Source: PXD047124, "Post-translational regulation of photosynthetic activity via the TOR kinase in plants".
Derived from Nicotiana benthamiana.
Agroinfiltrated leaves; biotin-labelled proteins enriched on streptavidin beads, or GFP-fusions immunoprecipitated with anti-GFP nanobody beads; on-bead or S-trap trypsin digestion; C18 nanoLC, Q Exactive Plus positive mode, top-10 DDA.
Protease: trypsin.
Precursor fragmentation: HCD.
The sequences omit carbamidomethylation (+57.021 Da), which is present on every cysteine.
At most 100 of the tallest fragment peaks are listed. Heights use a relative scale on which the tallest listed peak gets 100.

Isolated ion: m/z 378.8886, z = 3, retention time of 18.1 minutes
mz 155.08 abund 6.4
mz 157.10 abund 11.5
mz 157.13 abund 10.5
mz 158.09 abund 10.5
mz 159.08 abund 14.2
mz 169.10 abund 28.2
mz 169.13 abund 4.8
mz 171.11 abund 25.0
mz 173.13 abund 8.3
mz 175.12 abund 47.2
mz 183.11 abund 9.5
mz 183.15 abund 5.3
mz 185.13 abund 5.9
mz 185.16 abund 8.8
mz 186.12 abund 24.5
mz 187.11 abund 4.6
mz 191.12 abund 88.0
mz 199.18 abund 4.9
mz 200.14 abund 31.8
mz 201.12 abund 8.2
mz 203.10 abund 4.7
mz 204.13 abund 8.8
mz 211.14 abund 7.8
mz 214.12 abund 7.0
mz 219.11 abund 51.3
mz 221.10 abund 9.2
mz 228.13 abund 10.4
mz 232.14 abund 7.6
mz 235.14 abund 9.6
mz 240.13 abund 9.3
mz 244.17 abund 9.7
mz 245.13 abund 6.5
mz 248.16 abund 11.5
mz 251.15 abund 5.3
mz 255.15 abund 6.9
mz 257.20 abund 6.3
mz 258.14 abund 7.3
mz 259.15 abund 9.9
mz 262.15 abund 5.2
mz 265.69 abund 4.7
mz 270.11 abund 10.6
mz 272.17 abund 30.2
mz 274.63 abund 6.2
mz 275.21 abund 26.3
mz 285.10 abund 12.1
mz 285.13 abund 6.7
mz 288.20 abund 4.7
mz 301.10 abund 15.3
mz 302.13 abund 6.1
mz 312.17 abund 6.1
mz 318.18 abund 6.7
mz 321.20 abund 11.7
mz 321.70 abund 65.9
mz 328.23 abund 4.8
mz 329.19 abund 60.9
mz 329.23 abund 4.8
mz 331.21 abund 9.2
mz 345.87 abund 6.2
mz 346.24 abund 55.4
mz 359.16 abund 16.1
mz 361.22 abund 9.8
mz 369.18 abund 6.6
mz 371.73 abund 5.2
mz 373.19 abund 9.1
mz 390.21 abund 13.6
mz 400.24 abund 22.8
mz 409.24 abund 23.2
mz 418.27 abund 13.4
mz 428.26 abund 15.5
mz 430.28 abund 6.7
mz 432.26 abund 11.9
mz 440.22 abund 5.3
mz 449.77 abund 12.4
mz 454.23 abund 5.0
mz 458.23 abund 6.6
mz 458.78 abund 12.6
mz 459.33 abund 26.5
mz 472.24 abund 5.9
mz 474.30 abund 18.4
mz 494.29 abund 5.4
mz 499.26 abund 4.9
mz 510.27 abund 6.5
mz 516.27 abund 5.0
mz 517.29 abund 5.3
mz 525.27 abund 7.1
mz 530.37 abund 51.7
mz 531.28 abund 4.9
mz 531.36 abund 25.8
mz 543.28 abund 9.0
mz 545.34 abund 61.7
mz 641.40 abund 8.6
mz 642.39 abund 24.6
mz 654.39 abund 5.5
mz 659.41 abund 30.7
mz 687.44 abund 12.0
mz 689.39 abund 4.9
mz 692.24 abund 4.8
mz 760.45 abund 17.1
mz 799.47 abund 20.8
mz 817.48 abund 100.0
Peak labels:
- y2 +KK, 275.21
- y3 +A, 346.24
- y4 +I, 459.33
- y5 +A, 530.37
- y5++, 265.69
- y6 +E, 659.41
- y7 +T, 760.45
- y8 +G, 817.48
- y8++, 409.24
- y9++ +V, 458.78
- y10++ +A, 494.29
- b2 +FA, 219.11
- b3 +V, 318.18
- y2-H2O, 257.20
- y3-H2O, 328.23
- y6-H2O, 641.40
- y6-H2O++, 321.20
- y7-H2O++, 371.73
- y8-H2O, 799.47
- y8-H2O++, 400.24
- y9-H2O++, 449.77
- b5-H2O, 458.23
- a2, 191.12
- internal-VG, 157.10
- internal-AI-CO, 157.13
- internal-GT, 159.08
- internal-AV, 171.11
- internal-AI, 185.13
- internal-AK, 200.14
- internal-AVG, 228.13
- internal-VGT-H2O, 240.13
- internal-VGT, 258.14
- internal-TEA, 302.13
- internal-GTEA, 359.16
Candidate peptides: {"FAVGTEAIAKK": "99%"}
Theoretical neutral mass: 1133.6445 Da
Error: -0.4 ppm
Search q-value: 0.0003
Stretches of unproven order: none